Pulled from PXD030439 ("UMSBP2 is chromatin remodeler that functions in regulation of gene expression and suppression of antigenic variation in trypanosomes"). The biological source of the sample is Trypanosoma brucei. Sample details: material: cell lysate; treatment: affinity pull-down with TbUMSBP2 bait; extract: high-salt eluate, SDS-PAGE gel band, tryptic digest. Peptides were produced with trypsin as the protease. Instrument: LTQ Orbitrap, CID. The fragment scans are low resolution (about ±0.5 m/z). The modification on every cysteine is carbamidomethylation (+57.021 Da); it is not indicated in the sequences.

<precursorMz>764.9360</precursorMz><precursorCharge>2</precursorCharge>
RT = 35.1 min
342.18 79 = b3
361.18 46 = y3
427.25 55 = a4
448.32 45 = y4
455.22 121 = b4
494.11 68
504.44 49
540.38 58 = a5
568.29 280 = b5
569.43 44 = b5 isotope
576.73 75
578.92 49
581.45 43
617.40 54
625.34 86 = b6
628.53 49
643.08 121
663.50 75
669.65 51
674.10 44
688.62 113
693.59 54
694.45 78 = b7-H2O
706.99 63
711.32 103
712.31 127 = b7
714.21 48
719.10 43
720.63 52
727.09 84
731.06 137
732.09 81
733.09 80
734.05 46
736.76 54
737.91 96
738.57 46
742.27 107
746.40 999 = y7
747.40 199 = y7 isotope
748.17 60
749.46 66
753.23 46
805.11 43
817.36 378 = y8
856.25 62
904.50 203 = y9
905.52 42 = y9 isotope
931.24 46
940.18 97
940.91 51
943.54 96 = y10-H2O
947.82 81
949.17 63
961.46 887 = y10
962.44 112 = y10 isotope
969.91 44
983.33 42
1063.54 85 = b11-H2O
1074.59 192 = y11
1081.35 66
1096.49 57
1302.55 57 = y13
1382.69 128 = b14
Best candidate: LLDLLGSAPNSSTLK - 99%
Molecular formula: C67H117N17O23
Mass error: +4.3 ppm
Share of listed intensity explained: 62%
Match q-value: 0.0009
Species: Trypanosoma brucei
Neutral mass: 1527.857 Da